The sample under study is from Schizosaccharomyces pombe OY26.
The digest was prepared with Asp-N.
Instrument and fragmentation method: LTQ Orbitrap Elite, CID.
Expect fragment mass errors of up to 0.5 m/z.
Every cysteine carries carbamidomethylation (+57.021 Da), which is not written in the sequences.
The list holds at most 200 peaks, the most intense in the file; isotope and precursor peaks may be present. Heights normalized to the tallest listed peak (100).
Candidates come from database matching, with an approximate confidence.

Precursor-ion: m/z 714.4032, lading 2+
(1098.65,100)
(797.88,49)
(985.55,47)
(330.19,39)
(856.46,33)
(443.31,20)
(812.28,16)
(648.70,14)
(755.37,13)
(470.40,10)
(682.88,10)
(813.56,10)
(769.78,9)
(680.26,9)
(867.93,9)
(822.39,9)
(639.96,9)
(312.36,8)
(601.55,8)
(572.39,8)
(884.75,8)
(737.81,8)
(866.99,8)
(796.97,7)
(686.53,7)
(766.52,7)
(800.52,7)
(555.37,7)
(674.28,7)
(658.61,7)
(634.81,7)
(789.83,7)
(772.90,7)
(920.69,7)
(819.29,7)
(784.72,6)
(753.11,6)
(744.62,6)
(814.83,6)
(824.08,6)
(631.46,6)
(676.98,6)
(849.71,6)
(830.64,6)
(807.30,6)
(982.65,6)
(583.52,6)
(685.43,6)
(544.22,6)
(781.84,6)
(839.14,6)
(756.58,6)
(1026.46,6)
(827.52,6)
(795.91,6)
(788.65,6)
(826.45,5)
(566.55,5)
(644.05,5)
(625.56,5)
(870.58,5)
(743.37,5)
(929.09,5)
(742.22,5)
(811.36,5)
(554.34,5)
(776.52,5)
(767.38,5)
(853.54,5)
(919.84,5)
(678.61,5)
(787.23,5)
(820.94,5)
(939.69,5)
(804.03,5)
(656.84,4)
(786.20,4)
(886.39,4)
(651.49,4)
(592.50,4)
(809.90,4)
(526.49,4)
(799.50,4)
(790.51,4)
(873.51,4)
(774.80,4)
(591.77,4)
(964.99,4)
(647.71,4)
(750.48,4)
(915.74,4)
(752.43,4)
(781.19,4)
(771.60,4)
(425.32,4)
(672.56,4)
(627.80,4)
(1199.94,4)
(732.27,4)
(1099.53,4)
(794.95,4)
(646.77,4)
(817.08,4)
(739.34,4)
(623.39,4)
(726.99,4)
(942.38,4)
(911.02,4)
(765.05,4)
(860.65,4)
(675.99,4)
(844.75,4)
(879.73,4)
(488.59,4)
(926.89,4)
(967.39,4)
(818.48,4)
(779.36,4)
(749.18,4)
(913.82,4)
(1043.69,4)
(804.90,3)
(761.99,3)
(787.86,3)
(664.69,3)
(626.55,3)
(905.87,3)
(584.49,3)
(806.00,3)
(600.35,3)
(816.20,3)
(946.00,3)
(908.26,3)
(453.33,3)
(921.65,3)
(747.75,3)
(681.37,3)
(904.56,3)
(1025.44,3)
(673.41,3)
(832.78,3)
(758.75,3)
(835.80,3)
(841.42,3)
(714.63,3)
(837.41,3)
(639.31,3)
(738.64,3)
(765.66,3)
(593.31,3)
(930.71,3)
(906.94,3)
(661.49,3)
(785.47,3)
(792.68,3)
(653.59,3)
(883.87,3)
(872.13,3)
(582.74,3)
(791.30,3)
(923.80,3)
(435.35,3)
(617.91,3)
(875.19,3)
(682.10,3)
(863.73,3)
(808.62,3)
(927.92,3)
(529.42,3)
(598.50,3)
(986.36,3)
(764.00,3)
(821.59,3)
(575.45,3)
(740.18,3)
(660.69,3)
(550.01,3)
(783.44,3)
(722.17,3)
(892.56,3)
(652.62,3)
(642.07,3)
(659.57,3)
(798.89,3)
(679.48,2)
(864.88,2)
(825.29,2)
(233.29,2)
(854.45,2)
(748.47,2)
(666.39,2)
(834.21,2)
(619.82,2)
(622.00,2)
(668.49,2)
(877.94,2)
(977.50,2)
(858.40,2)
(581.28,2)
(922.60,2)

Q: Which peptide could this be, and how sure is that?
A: DIDSLKALELPTL (99%)

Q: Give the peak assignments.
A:
  330.19 y3
  443.31 y4
  572.39 y5
  639.96 b12-H2O^2
  685.43 y6
  743.37 b7
  856.46 b8
  884.75 y8
  985.55 b9
  986.36 b9 M+1
  1098.65 b10
  1099.53 b10 M+1